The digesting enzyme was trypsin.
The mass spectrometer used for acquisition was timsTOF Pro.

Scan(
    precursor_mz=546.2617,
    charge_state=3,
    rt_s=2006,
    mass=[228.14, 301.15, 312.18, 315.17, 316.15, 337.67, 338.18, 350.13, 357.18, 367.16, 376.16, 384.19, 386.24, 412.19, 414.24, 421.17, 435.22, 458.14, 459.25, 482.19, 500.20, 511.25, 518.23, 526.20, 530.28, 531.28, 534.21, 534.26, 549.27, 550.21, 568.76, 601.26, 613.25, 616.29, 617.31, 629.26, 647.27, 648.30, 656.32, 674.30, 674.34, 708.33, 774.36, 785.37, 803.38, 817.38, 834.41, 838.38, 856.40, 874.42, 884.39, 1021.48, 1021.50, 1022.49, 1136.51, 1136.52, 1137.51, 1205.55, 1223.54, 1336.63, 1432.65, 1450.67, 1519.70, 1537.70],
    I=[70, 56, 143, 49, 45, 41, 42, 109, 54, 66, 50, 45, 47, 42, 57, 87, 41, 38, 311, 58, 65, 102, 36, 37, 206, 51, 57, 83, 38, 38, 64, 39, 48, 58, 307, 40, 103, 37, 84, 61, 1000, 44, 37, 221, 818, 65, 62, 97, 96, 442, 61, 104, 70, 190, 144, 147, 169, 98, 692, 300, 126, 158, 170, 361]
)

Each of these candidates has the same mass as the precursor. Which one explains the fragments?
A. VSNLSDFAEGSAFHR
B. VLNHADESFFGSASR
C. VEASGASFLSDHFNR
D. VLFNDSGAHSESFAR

The answer is A. For the b and y ions, the match counts are 20 for A, 1 for B, 1 for C and 1 for D.

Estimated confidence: secure
Interpreted peaks: 228.14 [internal NL] | 301.15 [b3] | 312.18 [y2] | 315.17 [internal SNL] | 316.15 [internal LSD] | 337.67 [y6++] | 350.13 [internal SDF] | 414.24 [b4] | 421.17 [internal SDFA] | 459.25 [y3] | 511.25 [y9++] | 530.28 [y4] | 568.76 [y10++] | 616.29 [b6] | 617.31 [y5] | 656.32 [y6-H2O] | 674.34 [y6] | 785.37 [y7-H2O] | 803.38 [y7] | 817.38 [b8-NH3] | 834.41 [b8] | 856.40 [y8-H2O] | 874.42 [y8] | 1021.48 [y9] | 1136.51 [y10] | 1137.51 [y10 M+1] | 1205.55 [y11-H2O] | 1223.54 [y11] | 1336.63 [y12] | 1432.65 [y13-H2O] | 1450.67 [y13] | 1519.70 [y14-H2O] | 1537.70 [y14]